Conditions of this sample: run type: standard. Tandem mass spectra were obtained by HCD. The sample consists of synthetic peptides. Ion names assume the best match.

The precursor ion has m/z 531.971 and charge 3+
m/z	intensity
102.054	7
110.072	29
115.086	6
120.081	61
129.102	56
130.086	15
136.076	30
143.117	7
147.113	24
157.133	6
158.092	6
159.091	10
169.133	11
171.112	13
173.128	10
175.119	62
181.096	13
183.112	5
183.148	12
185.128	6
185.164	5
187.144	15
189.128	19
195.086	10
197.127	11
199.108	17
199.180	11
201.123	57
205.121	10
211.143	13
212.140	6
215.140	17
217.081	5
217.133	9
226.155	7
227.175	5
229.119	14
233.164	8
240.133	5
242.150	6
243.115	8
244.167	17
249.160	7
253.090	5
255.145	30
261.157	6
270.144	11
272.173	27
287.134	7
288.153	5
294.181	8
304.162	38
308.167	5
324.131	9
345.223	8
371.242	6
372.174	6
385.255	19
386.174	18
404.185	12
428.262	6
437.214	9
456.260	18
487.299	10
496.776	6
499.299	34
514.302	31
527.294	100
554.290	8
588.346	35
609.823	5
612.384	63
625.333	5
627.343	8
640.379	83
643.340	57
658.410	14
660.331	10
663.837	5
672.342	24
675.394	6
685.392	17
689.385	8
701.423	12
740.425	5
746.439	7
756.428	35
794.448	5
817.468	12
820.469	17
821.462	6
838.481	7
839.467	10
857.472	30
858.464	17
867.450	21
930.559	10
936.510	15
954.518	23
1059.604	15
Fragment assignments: 102.05 imm E, 158.09 y1-NH3, 175.12 y1, 255.15 y2-NH3, 272.17 y2, 372.17 internal LEE, 385.26 y3, 428.26 a4, 456.26 b4, 499.30 a5, 514.30 y4, 527.29 b5, 612.38 a6, 625.33 y5-H2O, 640.38 b6, 643.34 y5, 756.43 y6, 820.47 b8-H2O, 821.46 b8-NH3, 838.48 b8, 839.47 y7-H2O, 857.47 y7, 936.51 y8-H2O, 954.52 y8
Best candidate: DRALAIPTLEELPR
How sure: very high
Alternatives: none found
Mods: none | Elemental formula: C70H120N20O22 | Theoretical neutral mass: 1592.8886 Da